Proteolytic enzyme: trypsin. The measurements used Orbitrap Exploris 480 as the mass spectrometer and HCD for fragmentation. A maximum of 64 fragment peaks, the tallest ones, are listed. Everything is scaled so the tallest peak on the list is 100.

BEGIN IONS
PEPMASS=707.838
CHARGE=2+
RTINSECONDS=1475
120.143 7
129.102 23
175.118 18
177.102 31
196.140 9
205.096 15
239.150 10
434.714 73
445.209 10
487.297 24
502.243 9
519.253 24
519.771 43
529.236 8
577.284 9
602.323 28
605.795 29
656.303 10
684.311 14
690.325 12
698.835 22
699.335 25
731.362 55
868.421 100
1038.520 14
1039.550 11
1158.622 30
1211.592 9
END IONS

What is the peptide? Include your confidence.
1. GFGDGIHEDAAAVR (99%)

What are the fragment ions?
y1 175.118, a2 177.102, b2 205.096, y8++ 434.714, y5 487.297, y10++ 519.771, b6-H2O 529.236, y11++ 577.284, y6 602.323, y12++ 605.795, b7 684.311, prec-H2O++ 698.835, prec-NH3++ 699.335, y7 731.362, y8 868.421, y10 1038.520

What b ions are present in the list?
b2 and b7.

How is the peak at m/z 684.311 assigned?
The peak at m/z 684.311 belongs to b7, i.e. the first 7 residues (GFGDGIH), charge 1+.

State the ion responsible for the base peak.
m/z 868.421: y8, the last 8 residues (HEDAAAVR), charge 1+.

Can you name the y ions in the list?
y1, y5, y6, y7, y8, y10, y11 and y12.